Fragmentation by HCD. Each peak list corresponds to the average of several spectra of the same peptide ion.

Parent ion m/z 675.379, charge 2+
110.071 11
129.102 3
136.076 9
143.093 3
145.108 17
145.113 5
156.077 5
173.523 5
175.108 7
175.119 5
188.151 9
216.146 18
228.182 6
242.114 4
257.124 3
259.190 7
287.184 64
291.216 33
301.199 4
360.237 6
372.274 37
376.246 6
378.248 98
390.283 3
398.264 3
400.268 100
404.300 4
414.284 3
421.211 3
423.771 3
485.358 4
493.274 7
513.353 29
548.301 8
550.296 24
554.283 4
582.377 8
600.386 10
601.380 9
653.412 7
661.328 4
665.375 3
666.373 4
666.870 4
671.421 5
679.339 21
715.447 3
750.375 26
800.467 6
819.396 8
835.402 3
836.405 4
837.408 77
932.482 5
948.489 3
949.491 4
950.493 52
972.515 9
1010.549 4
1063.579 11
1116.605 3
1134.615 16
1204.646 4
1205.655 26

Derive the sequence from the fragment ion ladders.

With m/z 675.379 and charge 2+, the precursor has a neutral mass of 1348.743 Da.

Series: y; read from: C-terminus; start: water plus a proton (19.018):
y1 291.216: +272.198 = K(+144.10)
y2 378.248: +87.032 = S
y3 493.274: +115.026 = D
y4 550.296: +57.022 = G
y5 679.339: +129.043 = E
y6 750.375: +71.036 = A
y7 837.408: +87.033 = S
y8 950.493: +113.085 = L/I
y9 1063.579: +113.086 = L/I
y10 1134.615: +71.036 = A
Final y -> MH+: 215.14 = A with the terminal +144.10

b series, N-terminal end first, starting from the mass of a proton (1.007):
b1 216.146: +215.139 = A with the terminal +144.10
b2 287.184: +71.038 = A
b3 400.268: +113.084 = L/I
b4 513.353: +113.085 = L/I
b5 600.386: +87.033 = S
b6 671.421: +71.035 = A
b7 800.467: +129.046 = E
b9 972.515: +172.048 = perhaps D + G (order unknown)
Step from the last b ion to MH+ less water: 359.23 = perhaps K(+144.10) + S (order unknown)

Match = (+144.10)-AAIISAEGDSK(+144.10), mass (calc.) = 1348.744 Da. Note that the steps do not separate L from I.

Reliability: 99%
Peak assignments: tag ion = 145.11; a1 = 188.15; b1 = 216.15; a2 = 259.19; b2 = 287.18; y1 = 291.22; y2-18 = 360.24; a3 = 372.27; y2 = 378.25; b3 = 400.27; a4 = 485.36; y3 = 493.27; b4 = 513.35; y4 = 550.30; b5-18 = 582.38; b5 = 600.39; b6-18 = 653.41; y5-18 = 661.33; parent-18^2 = 666.37; parent-17^2 = 666.87; b6 = 671.42; y5 = 679.34; y6 = 750.38; b7 = 800.47; y7-18 = 819.40; y7 = 837.41; y8-18 = 932.48; y8 = 950.49; b9 = 972.52; y9 = 1063.58; y10-18 = 1116.61; y10 = 1134.62